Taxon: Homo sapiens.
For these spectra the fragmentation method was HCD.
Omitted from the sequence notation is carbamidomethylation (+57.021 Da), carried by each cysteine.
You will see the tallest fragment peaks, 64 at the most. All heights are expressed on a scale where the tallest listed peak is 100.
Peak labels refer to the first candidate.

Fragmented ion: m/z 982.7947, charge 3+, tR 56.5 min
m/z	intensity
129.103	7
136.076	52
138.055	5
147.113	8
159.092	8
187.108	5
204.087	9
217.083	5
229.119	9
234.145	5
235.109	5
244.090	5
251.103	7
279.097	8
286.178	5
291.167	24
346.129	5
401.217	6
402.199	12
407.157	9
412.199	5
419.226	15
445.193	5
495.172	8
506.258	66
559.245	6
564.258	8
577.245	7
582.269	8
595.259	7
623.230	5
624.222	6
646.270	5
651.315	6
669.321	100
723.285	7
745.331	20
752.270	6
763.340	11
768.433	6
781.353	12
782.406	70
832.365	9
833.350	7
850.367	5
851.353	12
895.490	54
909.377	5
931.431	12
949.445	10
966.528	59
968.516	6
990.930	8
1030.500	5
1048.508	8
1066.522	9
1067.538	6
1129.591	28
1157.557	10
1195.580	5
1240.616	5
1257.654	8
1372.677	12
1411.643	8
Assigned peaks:
y1-H2O 129.103
imm Y 136.076
y1 147.113
imm W 159.092
SV internal 187.108
TD internal 217.083
VE internal 229.119
y2 234.145
YA internal 235.109
YS internal 251.103
DY internal 279.097
VSV internal 286.178
y3 291.167
y4-H2O 401.217
y4-NH3 402.199
YDQ internal 407.157
y4 419.226
VETD internal 445.193
TDYD internal 495.172
y5 506.258
b5-H2O 577.245
y6-H2O 651.315
y6 669.321
b7-H2O 763.340
b7 781.353
y7 782.406
y8 895.490
b9-H2O 949.445
y9 966.528
b10-H2O 1048.508
b10 1066.522
y10 1129.591
y11-NH3 1240.616
y11 1257.654
y12 1372.677
b13 1411.643
Best match: WGSTYSVSVVETDYDQYALLYSQGSK (0.99)
Monoisotopic mass: 2945.3607 Da; Neutral mass: 2945.362 Da